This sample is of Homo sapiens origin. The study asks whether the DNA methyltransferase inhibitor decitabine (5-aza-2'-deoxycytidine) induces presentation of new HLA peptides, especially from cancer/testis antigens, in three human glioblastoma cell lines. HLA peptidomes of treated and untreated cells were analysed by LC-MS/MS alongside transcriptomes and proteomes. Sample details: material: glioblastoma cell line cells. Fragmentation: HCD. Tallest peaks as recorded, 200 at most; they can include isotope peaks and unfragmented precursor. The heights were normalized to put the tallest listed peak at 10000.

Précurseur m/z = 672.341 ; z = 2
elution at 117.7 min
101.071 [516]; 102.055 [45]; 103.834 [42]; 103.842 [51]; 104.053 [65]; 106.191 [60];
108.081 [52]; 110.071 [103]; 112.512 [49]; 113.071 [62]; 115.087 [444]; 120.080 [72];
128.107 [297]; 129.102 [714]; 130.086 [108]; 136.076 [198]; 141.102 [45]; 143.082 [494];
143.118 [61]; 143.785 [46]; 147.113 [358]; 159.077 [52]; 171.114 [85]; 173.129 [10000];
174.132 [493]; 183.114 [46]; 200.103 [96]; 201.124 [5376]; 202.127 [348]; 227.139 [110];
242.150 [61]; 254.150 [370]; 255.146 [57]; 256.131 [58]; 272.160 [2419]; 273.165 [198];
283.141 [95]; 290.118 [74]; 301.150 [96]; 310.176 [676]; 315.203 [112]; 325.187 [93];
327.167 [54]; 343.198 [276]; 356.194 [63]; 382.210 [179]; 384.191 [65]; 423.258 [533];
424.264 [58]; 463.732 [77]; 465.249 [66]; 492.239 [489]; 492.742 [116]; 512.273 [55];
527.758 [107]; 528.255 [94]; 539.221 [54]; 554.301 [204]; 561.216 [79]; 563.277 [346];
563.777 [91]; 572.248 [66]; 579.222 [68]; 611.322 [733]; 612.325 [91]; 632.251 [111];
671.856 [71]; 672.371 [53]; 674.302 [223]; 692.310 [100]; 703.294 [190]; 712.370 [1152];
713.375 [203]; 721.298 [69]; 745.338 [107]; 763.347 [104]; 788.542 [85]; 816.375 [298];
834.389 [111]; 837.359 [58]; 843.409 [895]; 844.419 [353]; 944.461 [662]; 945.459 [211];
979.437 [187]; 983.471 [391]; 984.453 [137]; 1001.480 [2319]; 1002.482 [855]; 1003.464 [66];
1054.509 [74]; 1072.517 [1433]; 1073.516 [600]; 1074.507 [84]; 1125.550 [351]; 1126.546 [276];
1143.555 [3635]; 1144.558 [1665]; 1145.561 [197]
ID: TVAAGTMTGMLYK
Confidence: 99%
Modifications: none
Elemental formula: C58H98N14O18S2
Monoisotopic mass: 1342.6625 Da
Cleavages seen: 11 of 12
Order not shown by the fragments: T1-V2
Assignments:
y1	147.11
y2	310.18
y3	423.26
y4	554.30
y5	611.32
y6	712.37
y7	843.41
y8	944.46
y9	1001.48
y10	1072.52
y11	1143.56
b2	201.12
b3	272.16
b4	343.20
y1-H2O	129.10
y1-NH3	130.09
y8-H2O²⁺	463.73
y9-H2O	983.47
y9-NH3	984.45
y9-H2O²⁺	492.24
y10-H2O	1054.51
y10-H2O²⁺	527.76
y11-H2O	1125.55
y11-H2O²⁺	563.28
b2-H2O	183.11
b3-H2O	254.15
b4-H2O	325.19
b5-H2O	382.21
a2	173.13
a4	315.20
int. AA-CO	115.09
int. AA	143.08
int. VA-CO	143.12
int. GT	159.08
int. VA	171.11
int. AAG	200.10
int. VAA	242.15
int. GTM	290.12
int. AAGT	301.15
Imm-M	104.05
Imm-Y	136.08
a2+i	174.13
b2+i	202.13
b3+i	273.17
y3+i	424.26
y9-H2O²⁺+i	492.74
y10-H2O²⁺+i	528.26
y11-H2O²⁺+i	563.78
y5+i	612.33
y6+i	713.38
y7+i	844.42
y8+i	945.46
y9+i	1002.48
y10+i	1073.52
y11-H2O+i	1126.55
y11+i	1144.56
y11+2i	1145.56